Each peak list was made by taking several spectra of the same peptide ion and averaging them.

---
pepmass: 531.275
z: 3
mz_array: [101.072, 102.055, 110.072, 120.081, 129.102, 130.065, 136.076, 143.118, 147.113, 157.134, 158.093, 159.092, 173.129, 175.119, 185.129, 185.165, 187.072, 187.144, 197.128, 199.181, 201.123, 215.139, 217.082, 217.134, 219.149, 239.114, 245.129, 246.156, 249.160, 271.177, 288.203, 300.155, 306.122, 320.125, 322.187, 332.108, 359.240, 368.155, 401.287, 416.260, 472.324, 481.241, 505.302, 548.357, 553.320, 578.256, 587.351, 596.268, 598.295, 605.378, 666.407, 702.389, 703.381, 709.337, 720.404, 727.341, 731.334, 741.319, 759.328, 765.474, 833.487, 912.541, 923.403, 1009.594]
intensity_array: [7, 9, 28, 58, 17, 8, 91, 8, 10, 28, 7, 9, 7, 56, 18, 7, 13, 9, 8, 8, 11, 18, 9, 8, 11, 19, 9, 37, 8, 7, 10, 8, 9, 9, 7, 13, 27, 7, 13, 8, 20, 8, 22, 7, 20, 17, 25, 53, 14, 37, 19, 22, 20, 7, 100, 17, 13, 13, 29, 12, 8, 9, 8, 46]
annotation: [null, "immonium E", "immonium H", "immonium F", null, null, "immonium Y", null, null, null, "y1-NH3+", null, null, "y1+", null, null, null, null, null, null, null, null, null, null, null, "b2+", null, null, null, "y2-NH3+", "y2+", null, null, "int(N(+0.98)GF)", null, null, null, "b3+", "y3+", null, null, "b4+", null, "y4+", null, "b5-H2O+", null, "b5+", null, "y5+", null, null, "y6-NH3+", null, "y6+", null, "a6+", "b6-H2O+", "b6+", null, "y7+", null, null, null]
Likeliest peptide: HTEIDYIN(+0.98)GFLLR - 99%
Mods: deamidation on N8
Molecular formula: C73H110N18O22
Calculated mass: 1590.8042 Da
Intensity explained: 52%
Bonds covered: 11 of 12

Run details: Sample organism: Escherichia coli. Which fragmentation method? HCD.